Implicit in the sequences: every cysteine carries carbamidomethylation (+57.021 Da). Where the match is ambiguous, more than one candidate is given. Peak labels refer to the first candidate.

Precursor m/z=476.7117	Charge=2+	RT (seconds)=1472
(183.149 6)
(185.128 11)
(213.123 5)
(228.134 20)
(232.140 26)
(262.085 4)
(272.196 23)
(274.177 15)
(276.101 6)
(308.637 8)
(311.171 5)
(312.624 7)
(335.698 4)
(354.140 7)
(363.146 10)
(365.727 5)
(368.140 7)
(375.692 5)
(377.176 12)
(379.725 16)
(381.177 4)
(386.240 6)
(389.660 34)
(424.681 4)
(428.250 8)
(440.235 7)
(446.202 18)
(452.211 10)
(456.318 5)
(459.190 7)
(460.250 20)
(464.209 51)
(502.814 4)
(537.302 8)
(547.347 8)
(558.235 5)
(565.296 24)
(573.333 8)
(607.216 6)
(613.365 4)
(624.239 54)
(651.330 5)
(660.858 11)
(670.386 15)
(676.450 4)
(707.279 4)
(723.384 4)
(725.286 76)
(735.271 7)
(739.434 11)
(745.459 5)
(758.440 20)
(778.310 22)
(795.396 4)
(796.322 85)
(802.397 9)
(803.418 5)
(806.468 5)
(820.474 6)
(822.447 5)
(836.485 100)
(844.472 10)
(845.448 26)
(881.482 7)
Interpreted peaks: 377.176 y3 +SDR | 464.209 y4 +S | 624.239 y5 +C | 312.624 y5²⁺ | 725.286 y6 +T | 363.146 y6²⁺ | 796.322 y7 +A | 228.134 b2 +(+43.01)-LA | 446.202 y4-H2O | 607.216 y5-NH3 | 707.279 y6-H2O | 354.140 y6-H2O²⁺ | 389.660 y7-H2O²⁺ | 311.171 b3-H2O | 558.235 b5-H2O | 262.085 int(TC)
Peptide call: (+43.01)-LATCSSDR
Reliability: 99%
Molecular formula: C35H61N13O16S
Theoretical neutral mass: 951.4080 Da
Precursor mass error: +0.9 ppm
Matched intensity: 42%
Protein: Protein SEC13 homolog (SEC13, P55735)
Location: 28-35
Observed mass: 951.409 Da

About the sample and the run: Sample origin: Homo sapiens. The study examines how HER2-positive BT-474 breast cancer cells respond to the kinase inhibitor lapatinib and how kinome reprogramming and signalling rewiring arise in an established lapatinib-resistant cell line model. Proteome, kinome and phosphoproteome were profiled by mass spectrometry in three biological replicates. Conditions of this sample: strain: BT-474; material: cultured breast cancer cells; extract: full proteome, hydrophilic strong anion exchange fractionation; fraction: 5. The digest was prepared with trypsin. Spectra were acquired by HCD fragmentation.